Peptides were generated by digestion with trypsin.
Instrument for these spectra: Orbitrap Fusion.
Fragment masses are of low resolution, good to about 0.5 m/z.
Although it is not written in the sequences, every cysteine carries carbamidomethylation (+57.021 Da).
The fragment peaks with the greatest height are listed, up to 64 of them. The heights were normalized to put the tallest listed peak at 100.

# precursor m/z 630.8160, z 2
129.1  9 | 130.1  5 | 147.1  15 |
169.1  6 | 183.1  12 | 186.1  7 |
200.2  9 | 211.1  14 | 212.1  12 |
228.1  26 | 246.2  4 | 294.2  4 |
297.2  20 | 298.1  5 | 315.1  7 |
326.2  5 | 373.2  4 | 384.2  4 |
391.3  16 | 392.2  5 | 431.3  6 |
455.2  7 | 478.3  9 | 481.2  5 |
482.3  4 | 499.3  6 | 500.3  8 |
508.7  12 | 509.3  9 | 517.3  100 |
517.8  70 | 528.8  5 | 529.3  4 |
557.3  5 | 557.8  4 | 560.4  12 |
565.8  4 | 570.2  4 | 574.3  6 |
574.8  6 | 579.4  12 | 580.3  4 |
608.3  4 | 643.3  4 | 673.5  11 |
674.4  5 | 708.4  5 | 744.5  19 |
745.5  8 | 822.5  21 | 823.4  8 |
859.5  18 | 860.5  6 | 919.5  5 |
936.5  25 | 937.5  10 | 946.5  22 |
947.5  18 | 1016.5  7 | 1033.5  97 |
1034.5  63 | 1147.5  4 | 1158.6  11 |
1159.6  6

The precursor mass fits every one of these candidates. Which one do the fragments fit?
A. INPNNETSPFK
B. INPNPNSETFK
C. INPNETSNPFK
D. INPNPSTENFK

Which one? A, INPNNETSPFK. Matching the b and y ions to the spectrum gives 13 for A, 9 for B, 10 for C and 9 for D.

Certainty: almost certain
Peak assignments: {"129.1": "y(1)-H2O", "147.1": "y(1)", "200.2": "a(2)", "211.1": "b(2)-NH3", "228.1": "b(2)", "294.2": "y(2)", "297.2": "a(3)", "373.2": "y(3)-H2O", "391.3": "y(3)", "392.2": "y(3) iso1", "478.3": "y(4)", "517.3": "y(9)(2+)", "574.3": "y(10)(2+)", "579.4": "y(5)", "580.3": "y(5) iso1", "708.4": "y(6)", "822.5": "y(7)", "823.4": "y(7) iso1", "919.5": "y(8)-NH3", "936.5": "y(8)", "937.5": "y(8) iso1", "1016.5": "y(9)-NH3", "1033.5": "y(9)", "1034.5": "y(9) iso1", "1147.5": "y(10)"}